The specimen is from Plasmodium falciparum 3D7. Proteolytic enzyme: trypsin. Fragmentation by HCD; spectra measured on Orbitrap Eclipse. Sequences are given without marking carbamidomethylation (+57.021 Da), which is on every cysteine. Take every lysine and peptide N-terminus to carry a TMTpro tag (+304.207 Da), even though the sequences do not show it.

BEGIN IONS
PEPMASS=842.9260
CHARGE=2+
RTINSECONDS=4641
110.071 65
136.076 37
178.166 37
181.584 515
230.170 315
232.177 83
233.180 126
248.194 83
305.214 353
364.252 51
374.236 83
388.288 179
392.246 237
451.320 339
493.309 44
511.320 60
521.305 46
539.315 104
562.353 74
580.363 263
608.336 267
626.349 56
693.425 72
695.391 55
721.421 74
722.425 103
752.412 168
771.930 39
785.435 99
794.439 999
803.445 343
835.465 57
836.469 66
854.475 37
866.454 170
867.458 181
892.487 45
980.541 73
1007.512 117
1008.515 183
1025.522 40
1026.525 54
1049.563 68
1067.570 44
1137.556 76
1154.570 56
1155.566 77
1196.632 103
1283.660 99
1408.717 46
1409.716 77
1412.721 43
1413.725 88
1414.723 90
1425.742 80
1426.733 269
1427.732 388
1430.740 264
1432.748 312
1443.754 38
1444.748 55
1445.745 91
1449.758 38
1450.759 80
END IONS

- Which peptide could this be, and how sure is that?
  SFS(ph)INGDEK (firm, 99%)

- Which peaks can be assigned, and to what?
  451.32 is y1; 580.36 is y2; 695.39 is y3; 752.41 is y4; 866.45 is y5; 392.25 is b1; 539.32 is b2; 562.35 is y2-H2O; 521.31 is b2-H2O; 608.34 is b3-H3PO4; 721.42 is b4-H3PO4; 835.47 is b5-H3PO4; 892.49 is b6-H3PO4; 1007.51 is b7-H3PO4; 364.25 is a1; 511.32 is a2; 305.21 is cleaved tag; 867.46 is y5+i